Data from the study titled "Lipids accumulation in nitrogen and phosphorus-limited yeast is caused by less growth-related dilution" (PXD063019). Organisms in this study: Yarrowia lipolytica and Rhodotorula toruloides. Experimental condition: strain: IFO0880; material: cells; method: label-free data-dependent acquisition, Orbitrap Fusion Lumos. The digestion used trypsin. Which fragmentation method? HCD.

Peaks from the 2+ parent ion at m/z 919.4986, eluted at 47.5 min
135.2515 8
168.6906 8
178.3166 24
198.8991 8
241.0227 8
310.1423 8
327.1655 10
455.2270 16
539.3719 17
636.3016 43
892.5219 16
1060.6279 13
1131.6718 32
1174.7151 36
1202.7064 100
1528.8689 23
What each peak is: {"y2 +QY": 310.14, "y6": 636.30, "b5": 539.37, "b12": 1060.63, "b13 +A": 1131.67, "b14 +A": 1202.71, "b18": 1528.87, "a14": 1174.72, "int. APTG": 327.17, "int. PTGAQ": 455.23}
Candidate sequences: {"VVIARPGAGAPAAAPTGAQY": 0.90}
Monoisotopic mass: 1836.9846 Da
Precursor error: -1.1 ppm
Matched intensity: 81%
Backbone bonds with an ion: 5 of 19
Precursor neutral mass: 1836.983 Da
Specificity: one end was not made by the enzyme